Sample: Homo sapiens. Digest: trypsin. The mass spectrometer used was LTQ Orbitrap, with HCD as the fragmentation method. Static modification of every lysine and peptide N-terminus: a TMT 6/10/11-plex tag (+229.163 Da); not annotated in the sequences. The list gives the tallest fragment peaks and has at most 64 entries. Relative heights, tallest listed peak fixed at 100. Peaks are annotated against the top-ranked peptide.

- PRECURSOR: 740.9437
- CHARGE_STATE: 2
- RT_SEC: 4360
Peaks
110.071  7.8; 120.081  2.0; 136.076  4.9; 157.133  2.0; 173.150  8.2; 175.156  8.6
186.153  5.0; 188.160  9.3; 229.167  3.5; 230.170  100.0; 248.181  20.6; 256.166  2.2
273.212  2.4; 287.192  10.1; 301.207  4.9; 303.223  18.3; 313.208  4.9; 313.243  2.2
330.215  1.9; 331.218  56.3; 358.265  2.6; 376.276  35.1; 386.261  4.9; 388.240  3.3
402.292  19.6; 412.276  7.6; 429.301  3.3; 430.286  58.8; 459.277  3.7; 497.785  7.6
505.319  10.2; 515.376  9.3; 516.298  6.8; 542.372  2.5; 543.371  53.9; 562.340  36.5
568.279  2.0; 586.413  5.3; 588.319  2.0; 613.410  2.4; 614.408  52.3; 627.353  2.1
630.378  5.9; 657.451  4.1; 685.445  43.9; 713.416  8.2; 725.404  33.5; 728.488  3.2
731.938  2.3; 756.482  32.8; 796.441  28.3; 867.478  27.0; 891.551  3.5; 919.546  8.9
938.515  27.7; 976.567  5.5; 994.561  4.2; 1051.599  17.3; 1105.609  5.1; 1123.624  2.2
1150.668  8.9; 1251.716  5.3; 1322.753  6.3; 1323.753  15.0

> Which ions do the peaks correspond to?
136.076: imm. Y
230.170: cleaved tag
256.166: int LAA
303.223: a1
331.218: b1
358.265: y1-H2O
376.276: y1
402.292: a2
412.276: b2-H2O
430.286: b2
505.319: y2
515.376: a3
543.371: b3
562.340: y3
586.413: a4
614.408: b4
657.451: a5
685.445: b5
725.404: y4
728.488: a6
731.938: precursor-H2O++
756.482: b6
796.441: y5
867.478: y6
891.551: a7
919.546: b7
938.515: y7
976.567: b8
1051.599: y8
1105.609: b9
1150.668: y9

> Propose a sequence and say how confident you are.
TVLAAAYGEK
ID confidence: confident, 99%